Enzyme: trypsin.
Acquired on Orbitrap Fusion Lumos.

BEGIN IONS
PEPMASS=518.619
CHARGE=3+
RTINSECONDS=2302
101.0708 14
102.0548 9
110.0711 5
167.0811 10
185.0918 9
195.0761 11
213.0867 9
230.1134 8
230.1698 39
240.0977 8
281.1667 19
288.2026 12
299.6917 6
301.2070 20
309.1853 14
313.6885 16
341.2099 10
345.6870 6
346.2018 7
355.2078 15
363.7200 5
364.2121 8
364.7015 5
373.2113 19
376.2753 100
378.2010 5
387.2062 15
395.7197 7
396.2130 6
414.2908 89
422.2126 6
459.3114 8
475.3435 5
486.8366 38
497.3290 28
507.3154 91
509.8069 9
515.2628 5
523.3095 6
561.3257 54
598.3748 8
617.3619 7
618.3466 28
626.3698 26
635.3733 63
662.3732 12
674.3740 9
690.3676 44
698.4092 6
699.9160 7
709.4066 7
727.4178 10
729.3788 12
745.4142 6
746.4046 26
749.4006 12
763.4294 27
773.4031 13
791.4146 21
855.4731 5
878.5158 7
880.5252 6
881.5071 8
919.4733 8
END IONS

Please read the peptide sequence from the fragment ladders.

Precursor m/z 518.619, charge 3+, neutral mass 1552.835 Da.

y series from the C-terminal end, starting value H2O + H+ (19.018):
y1 376.2753: +357.2575 = K(+229.16)
y2 507.3154: +131.0401 = M
y3 635.3733: +128.0579 = Q
y4 763.4294: +128.0561 = Q
From the last y ion to the whole peptide (MH+): 790.41 = a gap (residues unknown)

The b-ion series, read from the N-terminus, with a start of 1.007 (one proton):
b1 301.2070: +300.1997 = A with the terminal +229.16
b2 414.2908: +113.0838 = L/I
b3 561.3257: +147.0349 = M(+15.99)
b4 690.3676: +129.0419 = E
b5 791.4146: +101.0470 = T
b6 919.4733: +128.0587 = Q
Whole peptide (MH+, less water) minus the last b ion: 616.36 = a gap (residues unknown)

(tmt)-ALM(ox)ETQQMK(tmt), calculated mass 1552.836 Da, is the peptide that was matched. Telling L from I takes more than these masses.

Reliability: 99%
Peak identities:
101.0708 immonium Q
102.0548 immonium E
230.1134 int(TQ)
230.1698 whole tag
301.2070 b1+
376.2753 y1+
414.2908 b2+
497.3290 b3-CH4SO+
507.3154 y2+
561.3257 b3+
617.3619 y3-H2O+
618.3466 y3-NH3+
626.3698 b4-CH4SO+
635.3733 y3+
662.3732 a4+
690.3676 b4+
727.4178 b5-CH4SO+
746.4046 y4-NH3+
763.4294 y4+
773.4031 b5-H2O+
791.4146 b5+
855.4731 b6-CH4SO+
919.4733 b6+